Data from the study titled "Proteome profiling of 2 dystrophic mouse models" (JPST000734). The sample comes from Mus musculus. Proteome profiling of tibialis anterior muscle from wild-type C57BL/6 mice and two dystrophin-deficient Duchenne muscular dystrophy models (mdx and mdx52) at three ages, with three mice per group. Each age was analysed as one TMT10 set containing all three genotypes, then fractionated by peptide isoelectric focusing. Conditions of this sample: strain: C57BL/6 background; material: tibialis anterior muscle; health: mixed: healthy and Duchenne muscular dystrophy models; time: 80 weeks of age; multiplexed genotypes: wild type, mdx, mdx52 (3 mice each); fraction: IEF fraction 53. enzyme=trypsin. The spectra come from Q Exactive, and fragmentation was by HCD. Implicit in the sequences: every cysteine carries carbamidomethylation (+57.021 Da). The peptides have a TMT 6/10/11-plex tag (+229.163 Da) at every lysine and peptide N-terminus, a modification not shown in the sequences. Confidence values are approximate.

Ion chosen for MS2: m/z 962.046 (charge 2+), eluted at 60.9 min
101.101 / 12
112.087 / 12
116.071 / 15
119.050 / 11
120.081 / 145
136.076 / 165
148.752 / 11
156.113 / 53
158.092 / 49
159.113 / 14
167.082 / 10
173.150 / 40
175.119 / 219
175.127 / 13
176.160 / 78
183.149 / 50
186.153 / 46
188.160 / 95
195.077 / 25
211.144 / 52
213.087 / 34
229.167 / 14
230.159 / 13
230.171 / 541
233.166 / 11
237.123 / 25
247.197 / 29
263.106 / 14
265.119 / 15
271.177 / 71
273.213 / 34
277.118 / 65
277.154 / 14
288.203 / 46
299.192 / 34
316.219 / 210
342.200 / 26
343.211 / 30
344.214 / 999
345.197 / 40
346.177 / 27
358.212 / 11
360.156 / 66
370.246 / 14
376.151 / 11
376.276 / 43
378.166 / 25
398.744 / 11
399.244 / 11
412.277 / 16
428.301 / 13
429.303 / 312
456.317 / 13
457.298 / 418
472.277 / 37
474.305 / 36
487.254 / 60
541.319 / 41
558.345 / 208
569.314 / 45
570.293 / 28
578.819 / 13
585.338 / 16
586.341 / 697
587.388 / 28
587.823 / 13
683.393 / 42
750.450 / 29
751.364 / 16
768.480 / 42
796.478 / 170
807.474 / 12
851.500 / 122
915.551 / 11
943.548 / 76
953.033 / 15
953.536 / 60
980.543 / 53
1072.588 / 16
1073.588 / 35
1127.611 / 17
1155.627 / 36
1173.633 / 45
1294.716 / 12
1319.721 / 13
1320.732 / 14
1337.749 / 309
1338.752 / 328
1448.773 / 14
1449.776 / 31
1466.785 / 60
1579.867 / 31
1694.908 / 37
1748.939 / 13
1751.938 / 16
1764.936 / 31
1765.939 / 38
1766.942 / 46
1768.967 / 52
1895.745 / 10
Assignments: 175.119 = y1 +R, 288.203 = y2 +L, 474.305 = y4 +SV, 587.388 = y5 +L, 750.450 = y6 +Y, 851.500 = y7 +T, 980.543 = y8 +E, 1127.611 = y9 +F, 1337.749 = y11 +PL, 1466.785 = y12 +E, 1579.867 = y13 +L, 344.214 = b1 +N, 457.298 = b2 +L, 586.341 = b3 +E, 683.393 = b4 +P, 796.478 = b5 +L, 943.548 = b6 +F, 1072.588 = b7 +E, 1173.633 = b8 +T, 1449.776 = b10 +YL, 158.092 = y1-NH3, 271.177 = y2-NH3, 370.246 = y3-NH3, 1320.732 = y11-NH3, 1448.773 = y12-H2O, 569.314 = b3-NH3, 1155.627 = b8-H2O, 316.219 = a1, 429.303 = a2, 558.345 = a3, 768.480 = a5, 915.551 = a6, 953.033 = precursor-H2O++, 953.536 = precursor-NH3++, 183.149 = internal PL-CO, 211.144 = internal PL, 237.123 = internal TY-CO, 265.119 = internal TY, 277.118 = internal FE, 277.154 = internal YL, 358.212 = internal PLF, 360.156 = internal FET-H2O, 378.166 = internal FET, 487.254 = internal EPLF, 751.364 = internal PLFETY, 112.087 = imm R-NH3, 120.081 = imm F, 136.076 = imm Y, 230.171 = cleaved tag, 1338.752 = y11 isotope
Candidates, best first: {"NLEPLFETYLSVLR": "confident, 99%"}
Mods: only the fixed ones
Formula: C87[13C]4H144N19[15N]O25
Theoretical neutral mass: 1922.0716 Da
Matched intensity: 82%
Bonds covered: 12 of 13
Measured neutral mass: 1922.077 Da